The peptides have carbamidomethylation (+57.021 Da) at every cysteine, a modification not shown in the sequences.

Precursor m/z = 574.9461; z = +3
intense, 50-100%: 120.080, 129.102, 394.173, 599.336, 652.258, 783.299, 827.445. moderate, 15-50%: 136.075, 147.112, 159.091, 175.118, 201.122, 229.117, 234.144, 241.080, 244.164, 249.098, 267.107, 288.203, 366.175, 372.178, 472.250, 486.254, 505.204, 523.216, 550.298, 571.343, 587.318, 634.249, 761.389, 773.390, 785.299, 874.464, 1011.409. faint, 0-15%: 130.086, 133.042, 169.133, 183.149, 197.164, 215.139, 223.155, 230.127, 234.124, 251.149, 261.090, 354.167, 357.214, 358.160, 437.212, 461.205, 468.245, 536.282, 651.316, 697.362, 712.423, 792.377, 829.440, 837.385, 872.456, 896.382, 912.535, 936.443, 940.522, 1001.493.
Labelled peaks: 147.11 [y(1) +K]; 234.14 [y(2) +S]; 394.17 [y(3) +C]; 523.22 [y(4) +E]; 652.26 [y(5) +E]; 783.30 [y(6) +M]; 896.38 [y(7) +L]; 1011.41 [y(8) +D]; 357.21 [b(3) +KVE]; 486.25 [b(4) +E]; 599.34 [b(5) +I]; 712.42 [b(6) +I]; 827.45 [b(7) +D]; 129.10 [y(1)-H2O]; 130.09 [y(1)-NH3]; 505.20 [y(4)-H2O]; 634.25 [y(5)-H2O]; 468.25 [b(4)-H2O]; 571.34 [a(5)]; 201.12 [int(VE-CO)]; 229.12 [int(VE)]; 261.09 [int(ME)]; 354.17 [int(EEI-H2O)]; 358.16 [int(VEE)]; 372.18 [int(EEI)]; 133.04 [C(cam) immonium]
Candidate: KVEEIIDLMEECSK
P(correct): 0.99
Other contenders: -
Modified residues: only the fixed ones | Chemical formula: C72H123N17O27S2 | Theoretical neutral mass: 1721.8216 Da | Error: -3.0 ppm | Intensity explained: 58% | Bonds covered: 11 of 13 | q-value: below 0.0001 | Precursor neutral mass: 1721.816 Da | Order taken from the database: K1-E3

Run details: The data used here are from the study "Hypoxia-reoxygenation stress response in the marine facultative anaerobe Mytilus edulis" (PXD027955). Organism(s): Mytilus edulis. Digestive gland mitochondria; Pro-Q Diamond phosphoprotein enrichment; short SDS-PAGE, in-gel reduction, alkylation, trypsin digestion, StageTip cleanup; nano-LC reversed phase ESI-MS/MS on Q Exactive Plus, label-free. Sample conditions: material: digestive gland mitochondria; extract: phosphoprotein enrichment; treatment: hypoxia-reoxygenation (10 min anoxia, 15 min reoxygenation). Enzyme: trypsin.